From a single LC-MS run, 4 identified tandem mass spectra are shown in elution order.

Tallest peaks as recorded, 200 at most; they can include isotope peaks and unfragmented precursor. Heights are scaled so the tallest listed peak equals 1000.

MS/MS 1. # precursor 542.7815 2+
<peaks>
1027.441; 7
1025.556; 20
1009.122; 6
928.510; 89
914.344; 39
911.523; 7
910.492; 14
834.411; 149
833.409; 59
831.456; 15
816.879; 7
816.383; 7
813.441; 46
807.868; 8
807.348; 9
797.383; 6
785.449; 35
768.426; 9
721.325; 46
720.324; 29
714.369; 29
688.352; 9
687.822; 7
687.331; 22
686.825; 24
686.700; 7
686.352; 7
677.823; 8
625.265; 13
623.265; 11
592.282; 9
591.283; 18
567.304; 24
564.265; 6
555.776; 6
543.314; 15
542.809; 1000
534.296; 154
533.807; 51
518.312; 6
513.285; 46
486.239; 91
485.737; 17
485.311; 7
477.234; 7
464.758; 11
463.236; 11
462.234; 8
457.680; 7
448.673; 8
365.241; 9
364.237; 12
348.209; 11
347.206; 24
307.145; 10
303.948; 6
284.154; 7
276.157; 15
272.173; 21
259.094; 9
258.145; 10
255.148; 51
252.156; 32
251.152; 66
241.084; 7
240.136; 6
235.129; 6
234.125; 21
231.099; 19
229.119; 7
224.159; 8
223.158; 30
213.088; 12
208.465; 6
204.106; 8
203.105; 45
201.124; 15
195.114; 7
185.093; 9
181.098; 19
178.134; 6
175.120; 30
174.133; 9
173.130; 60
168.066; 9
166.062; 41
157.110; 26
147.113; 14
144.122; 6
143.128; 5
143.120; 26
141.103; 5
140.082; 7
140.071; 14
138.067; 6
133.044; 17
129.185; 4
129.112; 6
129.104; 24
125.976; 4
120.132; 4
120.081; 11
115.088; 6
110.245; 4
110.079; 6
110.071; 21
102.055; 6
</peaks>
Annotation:
- 175.120: y1 +R
- 347.206: y3 +TA
- 462.234: y4 +D
- 591.283: y5 +E
- 720.324: y6 +E
- 833.409: y7 +L
- 485.737: y8++ +H
- 251.152: b2 +IH
- 364.237: b3 +L
- 157.110: y1-H2O
- 816.383: y7-NH3
- 223.158: a2
- 102.055: imm(E)
- 110.071: imm(H)
- 224.159: a2 13C
- 348.209: y3 13C
- 486.239: y8++ 13C
- 592.282: y5 13C
- 721.325: y6 13C
- 834.411: y7 13C
Hits: {"IHLEEDTAR picked at isotope +1": "99%"}
Bond coverage: 7 of 8
Neutral mass: 1083.548 Da (M+1 peak)
Residues whose order the peaks leave open: T7-A8

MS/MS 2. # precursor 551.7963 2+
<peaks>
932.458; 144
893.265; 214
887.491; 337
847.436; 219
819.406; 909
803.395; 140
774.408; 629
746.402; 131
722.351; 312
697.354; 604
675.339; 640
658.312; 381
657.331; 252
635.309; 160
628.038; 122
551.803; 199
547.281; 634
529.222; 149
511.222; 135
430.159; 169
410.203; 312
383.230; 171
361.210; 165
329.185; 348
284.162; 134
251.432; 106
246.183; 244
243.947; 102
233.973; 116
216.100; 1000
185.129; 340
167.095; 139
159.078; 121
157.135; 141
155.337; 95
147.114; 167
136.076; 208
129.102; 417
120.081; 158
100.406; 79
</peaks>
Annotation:
- 147.114: y1 +K
- 246.183: y2 +V
- 361.210: y3 +D
- 547.281: y5 +GQ[Deamidated]
- 675.339: y6 +Q
- 774.408: y7 +V
- 887.491: y8 +L
- 216.100: b2 +TN
- 329.185: b3 +L
- 129.102: y1-H2O
- 657.331: y6-H2O
- 658.312: y6-NH3
- 430.159: QGQ[Deamidated]D internal
Hits: {"TNLVQGQ[Deamidated]DVK": "95%"}
Bond coverage: 7 of 9
Neutral mass: 1101.578 Da
Residues whose order the peaks leave open: T1-N2, G6-Q7

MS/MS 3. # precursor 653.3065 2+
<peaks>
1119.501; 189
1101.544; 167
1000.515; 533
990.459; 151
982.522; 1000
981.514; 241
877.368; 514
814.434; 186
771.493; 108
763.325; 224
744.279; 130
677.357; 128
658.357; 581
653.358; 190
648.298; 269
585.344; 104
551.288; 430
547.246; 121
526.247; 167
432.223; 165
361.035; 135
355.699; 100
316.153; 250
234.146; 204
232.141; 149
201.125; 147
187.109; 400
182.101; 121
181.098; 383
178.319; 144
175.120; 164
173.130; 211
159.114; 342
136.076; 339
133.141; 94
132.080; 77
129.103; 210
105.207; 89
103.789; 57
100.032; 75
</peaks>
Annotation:
- 175.120: y1 +R
- 232.141: y2 +G
- 432.223: y4 +AE
- 547.246: y5 +D
- 648.298: y6 +T
- 763.325: y7 +N[Deamidated]
- 877.368: y8 +N
- 990.459: y9 +I
- 1119.501: y10 +E
- 187.109: b2 +SV
- 316.153: b3 +E
- 526.247: b5-NH3
- 159.114: a2
Hits: {"SVEINN[Deamidated]TDAEGR": "98%"}
Bond coverage: 9 of 11
Neutral mass: 1304.598 Da
Residues whose order the peaks leave open: S1-V2, A9-E10

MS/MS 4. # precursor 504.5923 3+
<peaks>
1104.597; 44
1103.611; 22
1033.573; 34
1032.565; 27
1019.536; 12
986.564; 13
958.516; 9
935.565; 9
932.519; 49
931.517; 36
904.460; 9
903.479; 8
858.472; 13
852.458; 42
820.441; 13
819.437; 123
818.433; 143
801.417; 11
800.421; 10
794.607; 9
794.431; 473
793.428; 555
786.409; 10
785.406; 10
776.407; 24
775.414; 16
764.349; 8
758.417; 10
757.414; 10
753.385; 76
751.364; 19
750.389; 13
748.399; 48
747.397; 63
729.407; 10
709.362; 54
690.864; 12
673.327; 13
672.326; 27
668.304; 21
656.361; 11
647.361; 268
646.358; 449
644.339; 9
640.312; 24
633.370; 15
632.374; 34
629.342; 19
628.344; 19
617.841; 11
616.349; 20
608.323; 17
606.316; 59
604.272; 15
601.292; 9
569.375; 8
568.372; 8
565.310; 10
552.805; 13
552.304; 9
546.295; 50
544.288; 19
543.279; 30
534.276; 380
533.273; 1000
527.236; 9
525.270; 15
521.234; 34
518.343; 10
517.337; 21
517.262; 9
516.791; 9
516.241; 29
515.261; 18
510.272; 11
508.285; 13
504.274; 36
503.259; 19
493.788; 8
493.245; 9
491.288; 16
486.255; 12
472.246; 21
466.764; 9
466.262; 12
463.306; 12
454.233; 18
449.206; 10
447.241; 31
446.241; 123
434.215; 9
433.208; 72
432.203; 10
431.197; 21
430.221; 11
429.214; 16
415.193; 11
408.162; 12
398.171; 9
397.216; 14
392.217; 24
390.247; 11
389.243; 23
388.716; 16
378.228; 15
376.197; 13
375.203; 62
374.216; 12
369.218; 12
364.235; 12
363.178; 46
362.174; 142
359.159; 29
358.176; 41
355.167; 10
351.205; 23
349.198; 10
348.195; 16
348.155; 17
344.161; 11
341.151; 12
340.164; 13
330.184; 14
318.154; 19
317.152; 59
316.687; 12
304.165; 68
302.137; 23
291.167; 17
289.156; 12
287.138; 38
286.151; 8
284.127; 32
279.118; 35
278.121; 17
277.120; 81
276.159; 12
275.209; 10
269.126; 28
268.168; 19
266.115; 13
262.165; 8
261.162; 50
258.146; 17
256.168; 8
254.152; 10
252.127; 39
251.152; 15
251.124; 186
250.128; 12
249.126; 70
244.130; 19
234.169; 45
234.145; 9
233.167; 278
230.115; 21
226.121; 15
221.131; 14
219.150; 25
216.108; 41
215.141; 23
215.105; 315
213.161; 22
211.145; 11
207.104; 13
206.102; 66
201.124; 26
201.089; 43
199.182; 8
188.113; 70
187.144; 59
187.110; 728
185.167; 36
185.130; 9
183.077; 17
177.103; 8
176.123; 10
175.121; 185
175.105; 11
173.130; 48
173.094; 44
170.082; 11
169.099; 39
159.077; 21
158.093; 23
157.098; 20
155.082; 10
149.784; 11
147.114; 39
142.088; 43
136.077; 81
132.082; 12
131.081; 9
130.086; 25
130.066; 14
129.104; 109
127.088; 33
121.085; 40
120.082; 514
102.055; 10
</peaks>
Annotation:
- 147.114: y1 +K
- 276.159: y2 +E
- 389.243: y3 +L
- 517.337: y4 +K
- 316.687: y5++ +D
- 747.397: y6 +D
- 818.433: y7 +A
- 931.517: y8 +I
- 466.262: y8++
- 1032.565: y9 +T
- 516.791: y9++
- 1103.611: y10 +A
- 552.304: y10++
- 279.118: b2 +MF
- 408.162: b3 +E
- 129.104: y1-H2O
- 130.086: y1-NH3
- 258.146: y2-H2O
- 800.421: y7-H2O
- 251.124: a2
- 102.055: imm(E)
- 120.082: imm(F)
- 121.085: imm(F) 13C
- 252.127: a2 13C
- 390.247: y3 13C
- 466.764: y8++ 13C
- 518.343: y4 13C
- 552.805: y10++ 13C
- 748.399: y6 13C
- 819.437: y7 13C
- 820.441: y7 13C2
- 932.519: y8 13C
- 1033.573: y9 13C
Hits: {"MFEATIADDKLEK picked at isotope +1": "99%"}
Bond coverage: 11 of 12
Neutral mass: 1510.755 Da (M+1 peak)
Residues whose order the peaks leave open: M1-F2

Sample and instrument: Protein digestion was performed with trypsin. How were the spectra acquired? On Orbitrap Fusion Lumos, using HCD.